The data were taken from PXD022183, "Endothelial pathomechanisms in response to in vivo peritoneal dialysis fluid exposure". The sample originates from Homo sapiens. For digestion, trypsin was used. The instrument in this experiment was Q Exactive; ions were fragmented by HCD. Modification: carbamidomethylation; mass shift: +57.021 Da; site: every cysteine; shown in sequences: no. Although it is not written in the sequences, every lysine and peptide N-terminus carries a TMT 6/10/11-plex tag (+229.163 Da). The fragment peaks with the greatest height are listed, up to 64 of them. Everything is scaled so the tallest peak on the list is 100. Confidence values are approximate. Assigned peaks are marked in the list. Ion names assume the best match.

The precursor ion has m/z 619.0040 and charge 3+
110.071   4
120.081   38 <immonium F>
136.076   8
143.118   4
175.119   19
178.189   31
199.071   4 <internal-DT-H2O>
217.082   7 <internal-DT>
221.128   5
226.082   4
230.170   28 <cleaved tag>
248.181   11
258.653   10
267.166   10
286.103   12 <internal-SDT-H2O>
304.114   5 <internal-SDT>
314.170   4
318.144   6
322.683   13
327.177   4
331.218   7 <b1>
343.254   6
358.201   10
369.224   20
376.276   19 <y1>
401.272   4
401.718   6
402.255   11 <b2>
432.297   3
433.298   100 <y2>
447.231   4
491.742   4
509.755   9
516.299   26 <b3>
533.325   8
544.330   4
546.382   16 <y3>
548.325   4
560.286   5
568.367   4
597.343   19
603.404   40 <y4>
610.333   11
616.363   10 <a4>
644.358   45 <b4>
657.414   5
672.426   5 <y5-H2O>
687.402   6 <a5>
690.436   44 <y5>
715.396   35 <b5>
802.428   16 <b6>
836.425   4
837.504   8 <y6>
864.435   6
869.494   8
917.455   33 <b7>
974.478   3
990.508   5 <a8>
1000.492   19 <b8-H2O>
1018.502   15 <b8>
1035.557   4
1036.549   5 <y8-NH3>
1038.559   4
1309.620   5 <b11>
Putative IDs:
#1 TANQASDTFSGIGK: 99%
PTMs: only the fixed ones
Theoretical neutral mass: 1853.9889 Da
Precursor mass error: +0.7 ppm
Share of listed intensity explained: 66%
Protein's organism: Homo sapiens
Measured neutral mass: 1853.990 Da
Order not shown by the fragments: none